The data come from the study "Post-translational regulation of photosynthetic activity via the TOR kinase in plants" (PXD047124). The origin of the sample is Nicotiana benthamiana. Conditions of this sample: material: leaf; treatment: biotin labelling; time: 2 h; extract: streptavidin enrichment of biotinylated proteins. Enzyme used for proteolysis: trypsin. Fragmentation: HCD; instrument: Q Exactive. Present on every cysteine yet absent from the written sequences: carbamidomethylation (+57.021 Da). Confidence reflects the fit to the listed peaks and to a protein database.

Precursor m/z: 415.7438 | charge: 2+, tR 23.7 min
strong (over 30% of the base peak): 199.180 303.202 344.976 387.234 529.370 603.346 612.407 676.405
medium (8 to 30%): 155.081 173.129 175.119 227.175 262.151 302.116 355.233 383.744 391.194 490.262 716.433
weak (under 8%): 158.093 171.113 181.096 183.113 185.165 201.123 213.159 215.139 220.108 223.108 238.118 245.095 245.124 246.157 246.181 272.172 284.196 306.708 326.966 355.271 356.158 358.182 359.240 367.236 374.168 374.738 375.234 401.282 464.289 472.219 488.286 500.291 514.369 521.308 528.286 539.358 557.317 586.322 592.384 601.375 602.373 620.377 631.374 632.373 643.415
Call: GPM[Oxidation]LLGVK
Chance of being right: 0.98
Mods: oxidation on M3 | Error: -0.1 ppm | Matched intensity: 39% | Backbone bonds with an ion: 5 of 7
Matched peaks: y2 at 246.181; y3 at 303.202; y5 at 529.370; y6 at 676.405; y7 2+ at 387.234; b2 at 155.081; b3 at 302.116; b5 at 528.286; y6-CH4SO at 612.407; y7-CH4SO 2+ at 355.233; b3-CH4SO at 238.118; b5-CH4SO at 464.289; b6-CH4SO at 521.308; b7-CH4SO at 620.377; a5 at 500.291; prec-CH4SO 2+ at 383.744; int. LLG at 284.196
Likely interfering peptide: LILVESR/2 at m/z 415.26, with y1 at 175.119; b2 at 227.175; y2 at 262.151; y3 at 391.194; y4 at 490.262; y5 at 603.346; y6 at 716.433